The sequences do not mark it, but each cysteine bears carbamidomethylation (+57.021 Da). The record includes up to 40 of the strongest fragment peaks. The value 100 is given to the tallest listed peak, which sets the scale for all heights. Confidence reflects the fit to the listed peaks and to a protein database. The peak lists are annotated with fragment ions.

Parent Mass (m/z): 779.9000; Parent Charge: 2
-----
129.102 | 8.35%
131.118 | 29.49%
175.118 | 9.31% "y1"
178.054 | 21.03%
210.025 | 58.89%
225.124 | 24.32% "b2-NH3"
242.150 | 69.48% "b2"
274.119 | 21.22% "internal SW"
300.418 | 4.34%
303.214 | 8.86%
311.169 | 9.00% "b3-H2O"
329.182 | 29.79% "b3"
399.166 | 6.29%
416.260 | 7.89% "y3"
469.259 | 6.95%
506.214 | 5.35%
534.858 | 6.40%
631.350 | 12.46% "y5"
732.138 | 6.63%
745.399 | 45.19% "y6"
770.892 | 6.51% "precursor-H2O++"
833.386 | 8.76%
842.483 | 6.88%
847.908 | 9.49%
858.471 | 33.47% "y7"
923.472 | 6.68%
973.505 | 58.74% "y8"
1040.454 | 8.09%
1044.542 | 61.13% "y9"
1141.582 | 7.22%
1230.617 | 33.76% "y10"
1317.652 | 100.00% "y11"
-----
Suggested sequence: LQSWADLNSQIQR (prob. 99%)
Mods: none
Formula: C67H107N21O22
Monoisotopic mass: 1557.7900 Da
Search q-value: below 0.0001
Protein: C-type lectin domain-containing protein (clec-65, O45443)
Position in protein: 93-105
Organism: Caenorhabditis elegans
Stretches of unproven order: L1-Q2, S9-Q10, I11-Q12

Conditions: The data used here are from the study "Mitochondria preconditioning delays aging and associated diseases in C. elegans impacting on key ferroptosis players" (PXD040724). This sample is of Caenorhabditis elegans origin. Sample details: material: whole worms; extract: tryptic digest of worm lysate. Digestion was done with trypsin. Data were collected on Q Exactive.